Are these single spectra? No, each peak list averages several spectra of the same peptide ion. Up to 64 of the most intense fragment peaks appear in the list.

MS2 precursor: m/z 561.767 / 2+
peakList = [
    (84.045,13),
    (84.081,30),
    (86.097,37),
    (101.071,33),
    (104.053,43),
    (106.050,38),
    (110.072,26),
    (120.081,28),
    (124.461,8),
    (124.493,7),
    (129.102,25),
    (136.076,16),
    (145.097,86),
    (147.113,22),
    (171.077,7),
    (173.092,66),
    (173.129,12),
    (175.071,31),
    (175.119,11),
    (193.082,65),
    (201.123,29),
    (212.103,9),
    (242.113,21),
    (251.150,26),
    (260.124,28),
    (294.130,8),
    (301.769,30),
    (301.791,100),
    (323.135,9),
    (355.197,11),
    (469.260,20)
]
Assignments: 106.050 y1 +S; 193.082 y2 +S; 294.130 y3 +T; 173.092 b2 +TA; 260.124 b3 +S; 175.071 y2-18; 242.113 b3-18; 355.197 b4-18; 145.097 a2; 173.129 internal SL-28; 201.123 internal SL; 84.045 imm E-18; 86.097 imm L/I; 101.071 imm Q
Assignment: TASLAQEGATSS (prob. 90%)
PTMs: none
Molecular formula: C44H75N13O21
Theoretical neutral mass: 1121.5200 Da
Intensity explained: 53%
Backbone bonds with an ion: 5 of 11
Protein match: Type-1 fimbrial protein, A chain (fimA, P04128)
Organism: Escherichia coli
Stretches of unproven order: T1-A2, L4-A9

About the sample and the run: The origin of the sample is Escherichia coli. Fragmentation was carried out by HCD.